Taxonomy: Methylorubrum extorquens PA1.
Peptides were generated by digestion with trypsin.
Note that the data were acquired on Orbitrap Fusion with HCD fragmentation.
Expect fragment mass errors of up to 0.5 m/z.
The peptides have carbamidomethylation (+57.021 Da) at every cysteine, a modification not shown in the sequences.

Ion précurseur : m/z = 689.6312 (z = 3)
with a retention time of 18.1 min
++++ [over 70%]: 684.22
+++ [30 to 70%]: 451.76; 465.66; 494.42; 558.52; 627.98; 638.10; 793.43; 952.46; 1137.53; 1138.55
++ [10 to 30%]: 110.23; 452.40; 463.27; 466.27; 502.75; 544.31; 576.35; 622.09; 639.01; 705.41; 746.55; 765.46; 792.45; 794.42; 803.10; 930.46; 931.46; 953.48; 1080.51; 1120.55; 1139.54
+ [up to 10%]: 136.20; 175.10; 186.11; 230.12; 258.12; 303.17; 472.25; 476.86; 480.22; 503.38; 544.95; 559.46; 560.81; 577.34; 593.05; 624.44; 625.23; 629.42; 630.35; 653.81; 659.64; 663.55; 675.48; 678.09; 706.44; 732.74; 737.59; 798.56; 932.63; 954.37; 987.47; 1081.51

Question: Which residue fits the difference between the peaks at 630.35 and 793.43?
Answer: A gap of 163.08 fits tyrosine (Y), residue mass 163.06.

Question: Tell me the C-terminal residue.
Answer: That is arginine (R).

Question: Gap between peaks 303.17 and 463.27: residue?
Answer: The interval measures 160.10 and matches cysteine (C) with carbamidomethylation, residue mass 160.03.

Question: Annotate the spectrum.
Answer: 175.10: y1+, 303.17: y3+, 463.27: y4+, 576.35: y5+, 705.41: y6+, 792.45: y7+, 952.46: y8+, 476.86: y8++, 1080.51: y9+, 1137.53: y10+, 638.10: y11++, 480.22: y12+++, 798.56: y14++, 627.98: y16+++, 472.25: b4+, 630.35: b6+, 793.43: b7+, 930.46: b8+, 465.66: b8++, 987.47: b9+, 494.42: b9++, 558.52: b10++, 746.55: b13++, 803.10: b14++, 1120.55: y10-NH3+, 737.59: b13-H2O++, 629.42: b11-H2O++ or y11-NH3++, 110.23: imm. H, 136.20: imm. Y, 577.34: y5+ isotope, 706.44: y6+ isotope, 794.42: b7+ isotope, 953.48: y8+ isotope, 1081.51: y9+ isotope, 1138.55: y10+ isotope

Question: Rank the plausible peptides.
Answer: ADREGTYHGQCSELCGAR (almost certain, 99%)

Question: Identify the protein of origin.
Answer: Cytochrome c oxidase subunit 2 (Mchl_3587, B7KVJ9), residues 222 to 239.

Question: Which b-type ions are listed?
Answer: b4, b6, b7, b8, b9, b10, b13 and b14.

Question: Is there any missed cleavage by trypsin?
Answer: 1 found, after R3.

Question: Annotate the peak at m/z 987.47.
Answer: The peak at m/z 987.47 is the ion b9+, which here means the first 9 residues (ADREGTYHG), charge 1+.